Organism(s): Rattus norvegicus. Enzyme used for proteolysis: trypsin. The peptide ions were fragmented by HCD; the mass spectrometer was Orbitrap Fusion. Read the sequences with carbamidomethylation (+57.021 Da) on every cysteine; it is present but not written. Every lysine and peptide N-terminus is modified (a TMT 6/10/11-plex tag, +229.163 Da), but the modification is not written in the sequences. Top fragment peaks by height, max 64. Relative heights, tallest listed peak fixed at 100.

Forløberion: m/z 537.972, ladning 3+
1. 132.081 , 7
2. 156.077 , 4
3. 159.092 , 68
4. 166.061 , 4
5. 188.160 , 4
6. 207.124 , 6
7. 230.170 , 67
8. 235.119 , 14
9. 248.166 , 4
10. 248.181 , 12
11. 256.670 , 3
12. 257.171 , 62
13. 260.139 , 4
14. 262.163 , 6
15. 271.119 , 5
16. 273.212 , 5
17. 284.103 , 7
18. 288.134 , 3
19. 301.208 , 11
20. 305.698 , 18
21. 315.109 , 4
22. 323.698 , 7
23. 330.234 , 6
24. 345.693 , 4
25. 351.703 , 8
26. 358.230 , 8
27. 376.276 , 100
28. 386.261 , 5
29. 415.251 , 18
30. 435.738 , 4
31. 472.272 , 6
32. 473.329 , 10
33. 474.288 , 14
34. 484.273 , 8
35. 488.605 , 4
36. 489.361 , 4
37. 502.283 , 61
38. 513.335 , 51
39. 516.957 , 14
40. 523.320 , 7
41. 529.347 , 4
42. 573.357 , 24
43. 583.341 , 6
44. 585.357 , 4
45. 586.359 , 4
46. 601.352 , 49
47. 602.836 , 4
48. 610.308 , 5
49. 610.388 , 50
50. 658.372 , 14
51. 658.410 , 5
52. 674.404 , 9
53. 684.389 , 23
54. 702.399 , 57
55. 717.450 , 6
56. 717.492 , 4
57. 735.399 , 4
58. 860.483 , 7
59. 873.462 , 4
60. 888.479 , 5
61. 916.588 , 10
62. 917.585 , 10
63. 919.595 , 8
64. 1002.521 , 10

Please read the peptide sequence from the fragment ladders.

Precursor m/z 537.972, charge 3+, neutral mass 1610.894 Da.

y ions read from the C-terminal end; the starting point is water plus a proton (19.018):
y1 376.276: +357.258 = K(+229.16)
y2 513.335: +137.059 = H
y3 610.388: +97.053 = P
Delta mass, final y ion to intact peptide (MH+): 1001.51 = unidentified residues

The b ions, taken from the N-terminus, build up from a proton (1.007):
b1 301.208: +300.201 = A with the terminal +229.16
b2 415.251: +114.043 = N
b3 502.283: +87.032 = S
b4 601.352: +99.069 = V
b5 702.399: +101.047 = T
b6 888.479: +186.080 = W
b7 1002.521: +114.042 = N
Remainder from the last b ion to MH+ minus water: 591.37 = unidentified residues

ANSVTWNPHK matches; calculated mass 1610.893 Da.

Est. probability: 99%
Peak assignments: 376.28 y1 | 159.09 imm W | 230.17 cleaved tag | 257.17 y2(2+) | 502.28 b3 | 702.40 b5 | 513.34 y2 | 610.39 y3 | 601.35 b4 | 573.36 a4 | 684.39 b5-H2O | 415.25 b2 | 305.70 y3(2+) | 474.29 a3 | 235.12 int(PH) | 301.21 b1 | 1002.52 b7 | 674.40 a5 | 484.27 b3-H2O | 860.48 a6 | 583.34 b4-H2O | 207.12 int(PH-CO) | 273.21 a1 | 888.48 b6 | 610.31 b9-NH3(2+) | 260.14 int(TW-CO) | 288.13 int(TW)